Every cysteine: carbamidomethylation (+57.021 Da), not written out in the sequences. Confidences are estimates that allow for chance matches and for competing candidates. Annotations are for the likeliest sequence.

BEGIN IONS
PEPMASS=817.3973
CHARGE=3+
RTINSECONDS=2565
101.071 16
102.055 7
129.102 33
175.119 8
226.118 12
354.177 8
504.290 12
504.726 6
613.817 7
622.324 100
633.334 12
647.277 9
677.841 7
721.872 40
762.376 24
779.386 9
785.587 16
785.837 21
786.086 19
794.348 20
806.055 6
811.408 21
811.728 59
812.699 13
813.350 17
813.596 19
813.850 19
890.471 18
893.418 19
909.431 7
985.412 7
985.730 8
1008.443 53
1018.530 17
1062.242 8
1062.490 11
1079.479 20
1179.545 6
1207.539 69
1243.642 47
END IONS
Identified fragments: 175.119 is y1; 504.290 is y5; 633.334 is y6; 762.376 is y7; 890.471 is y8; 1018.530 is y9; 1243.642 is y11; 622.324 is y11(2+); 721.872 is y13(2+); 779.386 is y14(2+); 647.277 is b5; 794.348 is b6; 893.418 is b7; 1008.443 is b8; 504.726 is b8(2+); 1079.479 is b9; 1207.539 is b10; 909.431 is b15(2+); 613.817 is y11-17(2+); 677.841 is y12-17(2+); 1179.545 is a10; 811.728 is precursor-17(3+); 226.118 is internal QP; 354.177 is internal QPQ; 101.071 is Imm-Q; 102.055 is Imm-E
Top hit: [Gln->pyro-Glu]-QRESYFVDAQPQQKEEGSKGR - very strong, 99%
Modifications: cyclisation to pyroglutamate on the N-terminus | Formula: C104H160N32O37 | Monoisotopic mass: 2449.1622 Da | Precursor error: +3.2 ppm | Bonds covered: 12 of 20 | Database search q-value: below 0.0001 | Neutral mass: 2449.170 Da

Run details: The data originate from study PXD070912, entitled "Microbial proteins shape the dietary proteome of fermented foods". Metaproteomic survey of 17 fermented foods, each analysed in triplicate, to measure how much microbial protein contributes to the food proteome. This subset holds three tempeh runs. Experimental condition: material: tempeh; extract: SDS lysate, S-Trap tryptic peptides. The digesting enzyme was trypsin. Acquired on Orbitrap Exploris 480 with HCD.